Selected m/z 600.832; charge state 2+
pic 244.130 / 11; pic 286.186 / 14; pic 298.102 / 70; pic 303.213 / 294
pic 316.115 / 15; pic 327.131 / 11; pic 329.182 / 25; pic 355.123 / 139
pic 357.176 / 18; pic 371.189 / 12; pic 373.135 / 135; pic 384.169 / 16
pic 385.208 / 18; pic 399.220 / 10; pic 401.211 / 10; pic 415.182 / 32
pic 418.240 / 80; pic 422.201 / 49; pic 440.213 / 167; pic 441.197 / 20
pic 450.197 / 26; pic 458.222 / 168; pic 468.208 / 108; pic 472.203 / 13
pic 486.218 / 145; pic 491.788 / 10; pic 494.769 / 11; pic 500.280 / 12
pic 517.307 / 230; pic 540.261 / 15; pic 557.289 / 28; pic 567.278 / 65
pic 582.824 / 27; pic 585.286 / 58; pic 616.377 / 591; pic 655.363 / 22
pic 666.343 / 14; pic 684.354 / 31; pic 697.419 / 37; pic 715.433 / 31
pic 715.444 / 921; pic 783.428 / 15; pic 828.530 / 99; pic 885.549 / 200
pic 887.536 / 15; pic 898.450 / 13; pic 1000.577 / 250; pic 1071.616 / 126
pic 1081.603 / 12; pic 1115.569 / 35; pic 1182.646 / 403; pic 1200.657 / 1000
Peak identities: y2+ 303.213, y3+ 418.240, y4+ 517.307, y5+ 616.377, y6+ 715.444, y7+ 828.530, y8+ 885.549, y9+ 1000.577, y10+ 1071.616, b3+ 316.115, b4+ 373.135, b5+ 486.218, b6+ 585.286, b7+ 684.354, b8+ 783.428, b9+ 898.450, y2-NH3+ 286.186, y3-NH3+ 401.211, y4-NH3+ 500.280, y9-H2O++ 491.788, b3-H2O+ 298.102, b4-H2O+ 355.123, b5-H2O+ 468.208, b6-H2O+ 567.278, b7-H2O+ 666.343, a5+ 458.222, a6+ 557.289, precursor+ 1200.657, int DK 244.130, int ADGI 357.176, int DGIV 385.208
What it could be:
1) EADGIVVVDKR (prob. 99%)
PTMs: none; Cleavages seen: 9 of 10; Source protein: Aspartate-semialdehyde dehydrogenase (asd, A0A0H3C356); Residues: 264-274; Protein's organism: Caulobacter vibrioides; Neutral mass: 1199.649 Da

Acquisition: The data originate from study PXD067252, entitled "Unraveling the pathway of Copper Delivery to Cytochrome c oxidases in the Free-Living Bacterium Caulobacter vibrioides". The sample was prepared from Caulobacter vibrioides NA1000. Conditions of this sample: strain: NA1000; material: whole cells. Proteins were proteolysed with trypsin. Which instrument? timsTOF Pro.